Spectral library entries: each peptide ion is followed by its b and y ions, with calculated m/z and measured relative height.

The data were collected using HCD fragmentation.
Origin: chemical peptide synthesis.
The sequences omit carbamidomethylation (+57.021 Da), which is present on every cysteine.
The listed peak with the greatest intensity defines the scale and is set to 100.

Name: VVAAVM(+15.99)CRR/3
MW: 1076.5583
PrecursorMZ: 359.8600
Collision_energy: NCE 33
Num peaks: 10
166.11 3 y2(2+)
175.12 100 y1
199.14 33 b2
246.13 12 y3(2+)
331.22 6 y2
369.18 8 y5(2+)
404.70 15 y6(2+)
440.22 70 y7(2+)
489.75 23 y8(2+)
491.25 11 y3

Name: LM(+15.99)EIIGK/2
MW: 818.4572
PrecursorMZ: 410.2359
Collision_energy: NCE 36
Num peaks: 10
147.11 27 y1
204.13 100 y2
261.13 25 b2
317.22 64 y3
353.69 1 y6(2+)
390.17 76 b3
430.30 16 y4
503.25 4 b4
559.34 12 y5
706.38 7 y6

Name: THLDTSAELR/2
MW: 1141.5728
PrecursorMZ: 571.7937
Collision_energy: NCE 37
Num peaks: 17
175.12 19 y1
239.11 100 b2
288.20 32 y2
352.20 16 b3
417.25 1 y3
467.22 3 b4
488.28 3 y4
521.27 11 y9(2+)
568.27 1 b5
575.31 7 y5
655.30 1 b6
676.36 33 y6
726.34 1 b7
791.39 37 y7
855.38 1 b8
904.47 52 y8
1041.53 1 y9

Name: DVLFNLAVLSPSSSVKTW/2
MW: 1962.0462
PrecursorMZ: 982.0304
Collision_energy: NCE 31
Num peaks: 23
205.10 8 y1
215.10 56 b2
306.14 26 y2
328.19 65 b3
434.24 52 y3
475.26 14 b4
533.31 10 y4
589.30 17 b5
620.34 11 y5
702.38 40 b6
707.37 23 y6
773.42 34 b7
872.49 27 b8
891.46 93 y8
978.49 100 y9
985.57 9 b9
1072.60 3 b10
1091.57 73 y10
1190.64 46 y11
1261.68 62 y12
1374.76 15 y13
1488.81 21 y14
1635.87 4 y15

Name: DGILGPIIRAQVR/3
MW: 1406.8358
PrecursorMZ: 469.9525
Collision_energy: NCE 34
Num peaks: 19
173.06 2 b2
175.12 7 y1
274.19 1 y2
286.14 9 b3
315.20 1 y5(2+)
371.74 1 y6(2+)
399.22 1 b4
402.25 1 y3
428.28 1 y7(2+)
456.25 1 b5
468.29 4 b9(2+)
473.28 2 y4
476.81 11 y8(2+)
505.32 62 y9(2+)
561.86 100 y10(2+)
567.84 1 b11(2+)
618.40 3 y11(2+)
629.38 1 y5
646.91 1 y12(2+)

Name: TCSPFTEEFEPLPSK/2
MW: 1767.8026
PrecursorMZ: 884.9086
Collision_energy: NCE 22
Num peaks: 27
147.11 6 y1
234.14 4 y2
262.09 76 b2
331.20 89 y3
349.12 69 b3
444.28 3 y4
446.17 4 b4
541.33 57 y5
593.24 9 b5
670.38 17 y6
694.29 7 b6
710.85 70 y12(2+)
754.37 72 y13(2+)
817.45 17 y7
823.33 8 b7
834.38 8 y14(2+)
946.49 28 y8
952.37 7 b8
1075.53 23 y9
1099.44 8 b9
1176.58 28 y10
1228.48 19 b10
1323.65 8 y11
1420.70 100 y12
1438.62 21 b12
1507.73 63 y13
1622.70 1 b14

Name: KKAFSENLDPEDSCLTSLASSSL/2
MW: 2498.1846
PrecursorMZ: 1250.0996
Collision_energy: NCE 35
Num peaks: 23
132.10 4 y1
219.13 25 y2
257.20 15 b2
328.23 12 b3
393.20 9 y4
464.24 5 y5
475.30 13 b4
562.33 8 b5
577.32 4 y6
687.83 6 b12(2+)
691.38 13 b6
731.35 7 b13(2+)
765.40 4 y8
805.42 14 b7
811.36 10 b14(2+)
867.90 10 b15(2+)
918.50 27 b8
961.94 11 b17(2+)
1018.49 6 b18(2+)
1033.53 100 b9
1054.00 5 b19(2+)
1259.63 5 b11
1374.65 6 b12

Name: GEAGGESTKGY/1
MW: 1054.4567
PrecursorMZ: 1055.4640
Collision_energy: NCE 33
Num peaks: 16
187.07 23 b2
258.11 15 b3
315.13 50 b4
367.20 100 y3
372.15 12 b5
468.25 54 y4
501.19 30 b6
555.28 64 y5
588.23 21 b7
684.32 9 y6
689.27 30 b8
741.34 23 y7
798.36 30 y8
817.37 32 b9
869.40 55 y9
874.39 68 b10